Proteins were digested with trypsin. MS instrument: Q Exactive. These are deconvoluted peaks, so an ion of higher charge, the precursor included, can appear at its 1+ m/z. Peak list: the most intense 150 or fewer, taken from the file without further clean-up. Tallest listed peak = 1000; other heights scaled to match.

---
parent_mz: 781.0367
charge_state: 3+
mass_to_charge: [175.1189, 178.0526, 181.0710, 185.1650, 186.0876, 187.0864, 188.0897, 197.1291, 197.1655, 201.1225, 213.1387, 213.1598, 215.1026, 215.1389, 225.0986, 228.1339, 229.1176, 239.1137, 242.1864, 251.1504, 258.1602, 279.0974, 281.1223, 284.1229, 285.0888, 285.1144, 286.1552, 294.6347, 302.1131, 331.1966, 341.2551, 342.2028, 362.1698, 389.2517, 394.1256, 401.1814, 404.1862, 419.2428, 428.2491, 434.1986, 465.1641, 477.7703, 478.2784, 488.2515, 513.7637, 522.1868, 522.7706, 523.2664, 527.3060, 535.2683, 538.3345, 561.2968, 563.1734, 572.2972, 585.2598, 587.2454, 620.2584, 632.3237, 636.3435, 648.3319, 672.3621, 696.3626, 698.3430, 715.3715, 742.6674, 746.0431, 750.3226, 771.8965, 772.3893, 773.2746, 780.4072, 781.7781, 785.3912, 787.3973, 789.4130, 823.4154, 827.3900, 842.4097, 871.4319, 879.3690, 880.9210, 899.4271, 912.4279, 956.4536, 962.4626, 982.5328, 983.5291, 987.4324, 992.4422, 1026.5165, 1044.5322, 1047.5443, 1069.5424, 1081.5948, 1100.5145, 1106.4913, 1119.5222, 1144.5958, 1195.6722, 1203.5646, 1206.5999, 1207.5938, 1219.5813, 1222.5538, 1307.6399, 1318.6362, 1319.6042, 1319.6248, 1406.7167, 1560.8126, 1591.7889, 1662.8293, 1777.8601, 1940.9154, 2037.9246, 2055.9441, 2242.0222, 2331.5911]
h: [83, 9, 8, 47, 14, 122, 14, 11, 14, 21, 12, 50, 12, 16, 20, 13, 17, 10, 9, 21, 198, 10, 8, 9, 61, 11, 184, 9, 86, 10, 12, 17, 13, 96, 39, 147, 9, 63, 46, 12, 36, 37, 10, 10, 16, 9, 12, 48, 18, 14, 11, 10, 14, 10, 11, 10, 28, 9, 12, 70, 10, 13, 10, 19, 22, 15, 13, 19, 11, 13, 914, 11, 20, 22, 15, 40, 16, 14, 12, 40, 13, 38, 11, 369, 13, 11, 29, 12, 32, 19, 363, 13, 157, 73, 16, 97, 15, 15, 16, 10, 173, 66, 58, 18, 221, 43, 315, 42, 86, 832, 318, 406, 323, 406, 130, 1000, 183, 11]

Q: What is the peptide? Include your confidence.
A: VWDYDAGQVTHLGGGHSGDITR
P(correct): 99%

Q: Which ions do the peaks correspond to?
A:
| m/z | ion |
|---|---|
| 175.1189 | y1 |
| 186.0876 | int GQ |
| 197.1291 | int IT-H2O |
| 201.1225 | int VT |
| 215.1389 | int IT |
| 225.0986 | int HS |
| 228.1339 | int QV |
| 229.1176 | int DI |
| 239.1137 | int TH |
| 251.1504 | int HL |
| 258.1602 | a2 |
| 279.0974 | int DY |
| 286.1552 | b2 |
| 302.1131 | int WD |
| 389.2517 | y3 |
| 394.1256 | int DYD |
| 401.1814 | b3 |
| 465.1641 | int DYDA |
| 535.2683 | y11++ |
| 561.2968 | y5 |
| 648.3319 | y6 |
| 785.3912 | y7 |
| 787.3973 | y16-H2O++ |
| 823.4154 | y17-NH3++ |
| 842.4097 | y8 |
| 880.9210 | y18-NH3++ |
| 899.4271 | y9 |
| 956.4536 | y10 |
| 962.4626 | y19-NH3++ |
| 1069.5424 | y11 |
| 1206.5999 | y12 |
| 1207.5938 | y12 iso1 |
| 1307.6399 | y13 |
| 1406.7167 | y14 |
| 1591.7889 | y16 |
| 1662.8293 | y17 |
| 1777.8601 | y18 |
| 1940.9154 | y19 |
| 2037.9246 | y20-H2O |
| 2055.9441 | y20 |
| 2242.0222 | y21 |

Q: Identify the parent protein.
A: Cilia- and flagella-associated protein 52 (NEMVEDRAFT_v1g84810, A7RKM0), residues 572 to 593.

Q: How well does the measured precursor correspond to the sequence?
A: Since the calculated m/z is 781.0367, the error works out to 0.0 ppm.